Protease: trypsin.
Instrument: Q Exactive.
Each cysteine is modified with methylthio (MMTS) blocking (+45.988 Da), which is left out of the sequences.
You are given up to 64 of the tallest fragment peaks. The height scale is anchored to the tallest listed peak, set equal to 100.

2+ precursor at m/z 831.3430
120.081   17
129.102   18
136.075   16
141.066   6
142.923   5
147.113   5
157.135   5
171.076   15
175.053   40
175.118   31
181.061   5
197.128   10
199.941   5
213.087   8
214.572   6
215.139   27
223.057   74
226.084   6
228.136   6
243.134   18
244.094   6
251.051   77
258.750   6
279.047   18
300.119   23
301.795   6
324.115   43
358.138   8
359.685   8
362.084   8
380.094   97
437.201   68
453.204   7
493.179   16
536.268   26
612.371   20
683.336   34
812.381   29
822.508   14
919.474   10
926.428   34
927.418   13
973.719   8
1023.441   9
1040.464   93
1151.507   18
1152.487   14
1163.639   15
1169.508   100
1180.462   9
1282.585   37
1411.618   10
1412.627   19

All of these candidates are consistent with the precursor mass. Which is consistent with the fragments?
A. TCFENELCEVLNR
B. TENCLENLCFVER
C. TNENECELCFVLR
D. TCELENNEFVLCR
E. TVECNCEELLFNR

TCELENNEFVLCR, candidate D. The counts of b and y ions that match are 3 for A, 3 for B, 2 for C, 14 for D and 1 for E.

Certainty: secure, 99%
Identified fragments: y1 175.118, y2 324.115, y3 437.201, y4 536.268, y5 683.336, y6 812.381, y7 926.428, y8 1040.464, y9 1169.508, y10 1282.585, y11 1411.618, b2 251.051, b3 380.094, b4 493.179, y8-NH3 1023.441, y9-H2O 1151.507, y9-NH3 1152.487, b3-H2O 362.084, a2 223.057, internal-EL-CO 215.139, internal-EN-H2O 226.084, internal-EL 243.134, internal-EN 244.094, internal-CE 279.047, internal-ENN 358.138, Imm-F 120.081